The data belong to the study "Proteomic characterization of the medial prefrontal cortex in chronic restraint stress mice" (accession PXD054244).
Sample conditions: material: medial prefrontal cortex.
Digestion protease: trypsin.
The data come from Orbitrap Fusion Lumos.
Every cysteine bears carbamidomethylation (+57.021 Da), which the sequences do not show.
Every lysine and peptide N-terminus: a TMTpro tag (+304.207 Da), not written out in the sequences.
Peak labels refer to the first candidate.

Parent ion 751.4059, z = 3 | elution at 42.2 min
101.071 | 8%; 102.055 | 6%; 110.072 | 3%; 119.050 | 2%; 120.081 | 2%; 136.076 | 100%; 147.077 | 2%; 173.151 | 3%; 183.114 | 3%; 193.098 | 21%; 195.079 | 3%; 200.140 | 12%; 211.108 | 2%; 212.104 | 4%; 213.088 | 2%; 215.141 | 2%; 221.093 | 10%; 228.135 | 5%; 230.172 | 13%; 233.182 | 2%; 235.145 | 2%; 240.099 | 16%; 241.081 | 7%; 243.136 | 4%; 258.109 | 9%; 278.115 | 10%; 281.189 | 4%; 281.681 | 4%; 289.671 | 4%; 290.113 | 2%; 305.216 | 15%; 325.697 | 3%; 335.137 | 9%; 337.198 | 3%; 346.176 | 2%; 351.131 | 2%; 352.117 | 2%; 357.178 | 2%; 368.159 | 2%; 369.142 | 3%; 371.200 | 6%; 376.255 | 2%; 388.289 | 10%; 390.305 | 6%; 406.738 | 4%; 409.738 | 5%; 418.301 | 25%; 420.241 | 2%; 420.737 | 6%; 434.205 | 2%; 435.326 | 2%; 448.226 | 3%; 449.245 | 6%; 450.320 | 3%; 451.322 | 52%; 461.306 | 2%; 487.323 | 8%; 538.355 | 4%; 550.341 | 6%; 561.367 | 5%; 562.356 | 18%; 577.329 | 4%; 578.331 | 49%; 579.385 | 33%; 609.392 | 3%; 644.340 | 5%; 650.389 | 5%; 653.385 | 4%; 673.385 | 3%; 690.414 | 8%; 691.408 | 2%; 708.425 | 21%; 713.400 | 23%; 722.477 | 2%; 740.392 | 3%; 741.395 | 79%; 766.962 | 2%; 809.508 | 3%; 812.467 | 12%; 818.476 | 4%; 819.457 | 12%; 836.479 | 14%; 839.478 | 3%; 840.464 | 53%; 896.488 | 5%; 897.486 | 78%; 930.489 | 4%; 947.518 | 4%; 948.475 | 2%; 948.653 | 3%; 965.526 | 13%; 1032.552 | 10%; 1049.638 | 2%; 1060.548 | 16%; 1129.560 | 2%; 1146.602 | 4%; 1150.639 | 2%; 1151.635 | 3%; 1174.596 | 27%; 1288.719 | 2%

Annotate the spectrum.
451.32 (y1 +K); 579.39 (y2 +Q); 708.43 (y3 +E); 836.48 (y4 +Q); 965.53 (y5 +E); 418.30 (b1 +L); 578.33 (b2 +C); 741.40 (b3 +Y); 840.46 (b4 +V); 897.49 (b5 +G); 1060.55 (b6 +Y); 1174.60 (b7 +N); 561.37 (y2-H2O); 562.36 (y2-NH3); 281.68 (y2-NH3²⁺); 690.41 (y3-H2O); 818.48 (y4-H2O); 819.46 (y4-NH3); 409.74 (y4-H2O²⁺); 947.52 (y5-H2O); 390.31 (a1); 550.34 (a2); 713.40 (a3); 812.47 (a4); 1032.55 (a6); 1146.60 (a7); 193.10 (internal GY-CO); 200.14 (internal NI-CO); 215.14 (internal IE-CO); 221.09 (internal GY); 228.14 (internal NI); 240.10 (internal EQ-H2O); 243.14 (internal IE); 258.11 (internal EQ); 278.12 (internal YN); 335.14 (internal GYN); 357.18 (internal NIE); 434.21 (internal VGYN); 101.07 (imm(Q)); 102.06 (imm(E)); 136.08 (imm(Y)); 305.22 (intact tag)

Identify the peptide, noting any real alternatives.
#1 LCYVGYNIEQEQK (almost certain, 99%)